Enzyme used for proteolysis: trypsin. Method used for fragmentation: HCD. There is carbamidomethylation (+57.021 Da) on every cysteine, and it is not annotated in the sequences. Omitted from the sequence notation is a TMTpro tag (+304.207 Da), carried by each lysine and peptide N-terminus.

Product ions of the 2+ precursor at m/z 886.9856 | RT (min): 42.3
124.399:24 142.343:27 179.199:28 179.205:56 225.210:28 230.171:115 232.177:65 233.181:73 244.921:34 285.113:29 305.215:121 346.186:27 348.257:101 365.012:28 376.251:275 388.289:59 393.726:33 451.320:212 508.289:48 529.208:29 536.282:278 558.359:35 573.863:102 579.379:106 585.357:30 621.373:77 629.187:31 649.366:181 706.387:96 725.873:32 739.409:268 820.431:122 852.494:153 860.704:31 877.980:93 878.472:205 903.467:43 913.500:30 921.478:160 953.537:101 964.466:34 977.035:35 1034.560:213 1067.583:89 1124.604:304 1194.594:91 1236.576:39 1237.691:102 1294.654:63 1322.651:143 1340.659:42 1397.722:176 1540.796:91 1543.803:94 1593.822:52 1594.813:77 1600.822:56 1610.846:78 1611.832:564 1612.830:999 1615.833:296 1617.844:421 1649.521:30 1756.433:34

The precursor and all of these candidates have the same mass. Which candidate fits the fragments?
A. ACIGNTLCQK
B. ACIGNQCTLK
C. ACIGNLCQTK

Result: A, ACIGNTLCQK. Matched fragment ions of the b and y series: 18 for A, 12 for B and 12 for C.

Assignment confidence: 0.99
Fragment matches: 1124.604 y7; 536.282 b2; 376.251 b1; 739.409 y3; 1034.560 b7; 451.320 y1; 878.472 p-NH3++; 649.366 b3; 1397.722 y9; 921.478 b6; 852.494 y4; 1322.651 b9; 820.431 b5; 305.215 cleaved tag; 579.379 y2; 1237.691 y8; 348.257 a1; 953.537 y5; 706.387 b4; 877.980 p-H2O++; 1194.594 b8; 1067.583 y6; 621.373 a3; 1294.654 a9; 508.289 a2; 903.467 b6-H2O